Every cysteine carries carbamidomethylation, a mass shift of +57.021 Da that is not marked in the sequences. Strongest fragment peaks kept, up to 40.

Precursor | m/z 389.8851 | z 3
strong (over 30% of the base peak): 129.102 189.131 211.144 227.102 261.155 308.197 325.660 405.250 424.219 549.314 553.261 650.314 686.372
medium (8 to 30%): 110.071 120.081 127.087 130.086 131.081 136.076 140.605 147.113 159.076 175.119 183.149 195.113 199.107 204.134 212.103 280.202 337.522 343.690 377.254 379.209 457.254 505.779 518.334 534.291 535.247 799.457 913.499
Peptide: PLPPLPEYGGK
Confidence: firm
Modifications: none; Elemental formula: C56H86N12O15; Calculated mass: 1166.6336 Da; Mass error: -0.1 ppm; Cleavages seen: 9 of 10; Species: Mus musculus; Termini: one end was not made by the enzyme
Marked peaks: y(1)-H2O 129.102, y(1)-NH3 130.086, y(3) 2+ 131.081, Imm-Y 136.076, y(1) 147.113, a(2) 183.149, internal-PP 195.113, internal-PE-CO 199.107, y(2) 204.134, b(2) 211.144, internal-PE 227.102, y(3) 261.155, a(3) 280.202, b(3) 308.197, y(6) 2+ 325.660, a(4) 377.254, b(4) 405.250, y(4) 424.219, b(5) 518.334, internal-PPLPE 534.291, y(5)-H2O 535.247, y(5) 553.261, y(6) 650.314

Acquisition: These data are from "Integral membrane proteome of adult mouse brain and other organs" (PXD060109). Derived from Mus musculus. Conditions of this sample: genotype: wild type; material: kidney; extract: integral membrane fraction (carbonate-extracted); time: adult. Protein digestion was performed with trypsin.